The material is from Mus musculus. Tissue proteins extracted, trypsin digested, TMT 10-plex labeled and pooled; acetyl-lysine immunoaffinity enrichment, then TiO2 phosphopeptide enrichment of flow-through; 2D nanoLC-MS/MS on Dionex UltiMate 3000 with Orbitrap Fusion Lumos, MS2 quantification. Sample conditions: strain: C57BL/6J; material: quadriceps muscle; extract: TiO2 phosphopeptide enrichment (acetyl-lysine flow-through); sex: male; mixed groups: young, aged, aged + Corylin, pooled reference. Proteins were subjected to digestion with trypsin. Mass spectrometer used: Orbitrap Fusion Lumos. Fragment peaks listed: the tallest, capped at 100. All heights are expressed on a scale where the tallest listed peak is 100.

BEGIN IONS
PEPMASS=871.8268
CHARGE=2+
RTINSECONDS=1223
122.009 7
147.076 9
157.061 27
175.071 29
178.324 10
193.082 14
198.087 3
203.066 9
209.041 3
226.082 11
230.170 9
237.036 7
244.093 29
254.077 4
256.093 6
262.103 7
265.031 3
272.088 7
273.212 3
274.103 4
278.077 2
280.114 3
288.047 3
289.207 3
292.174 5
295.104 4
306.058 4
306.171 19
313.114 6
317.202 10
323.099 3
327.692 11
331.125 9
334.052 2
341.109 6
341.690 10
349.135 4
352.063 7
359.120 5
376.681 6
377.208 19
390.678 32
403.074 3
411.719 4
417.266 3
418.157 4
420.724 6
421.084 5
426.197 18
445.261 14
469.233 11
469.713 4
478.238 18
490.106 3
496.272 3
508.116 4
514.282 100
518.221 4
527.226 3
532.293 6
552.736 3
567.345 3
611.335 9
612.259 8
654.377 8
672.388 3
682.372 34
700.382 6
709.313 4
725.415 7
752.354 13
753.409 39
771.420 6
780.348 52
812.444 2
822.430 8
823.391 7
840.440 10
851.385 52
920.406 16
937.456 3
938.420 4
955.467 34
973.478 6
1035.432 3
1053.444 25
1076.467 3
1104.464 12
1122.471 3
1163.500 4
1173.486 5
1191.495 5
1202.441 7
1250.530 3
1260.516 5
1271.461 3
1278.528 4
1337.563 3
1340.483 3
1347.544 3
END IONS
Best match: (+229.16)-SQS(+79.97)PAASDC(+45.99)SSSSSS (confidence 99%)
Molecular formula: C59[13C]4H105N17[15N]O33PS2 | Monoisotopic mass: 1741.6375 Da | Error: +0.9 ppm | Matched intensity: 57% | Cleavages seen: 11 of 14 | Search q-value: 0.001 | Peptide ends: one end was not made by the enzyme | Order not shown by the fragments: none
Assignments:
175.071	y2-18
193.082	y2
203.066	internal SD
209.041	internal C(+45.99)S-28
230.170	tag ion
237.036	internal C(+45.99)S
256.093	internal ASD-18
262.103	y3-18
265.031	internal DC(+45.99)
274.103	internal ASD
280.114	y3
289.207	a1
317.202	b1
334.052	internal SDC(+45.99)-18
349.135	y4-18
352.063	internal SDC(+45.99)
417.266	a2
445.261	b2
514.282	b3-98
611.335	b4-98
612.259	b3
682.372	b5-98
709.313	b4
752.354	a5
753.409	b6-98
780.348	b5
823.391	a6
840.440	b7-98
851.385	b6
920.406	b7-18
938.420	b7
955.467	b8-98
1035.432	b8-18
1053.444	b8
1104.464	b9-98
1191.495	b10-98
1202.441	b9
1271.461	b10-18
1278.528	b11-98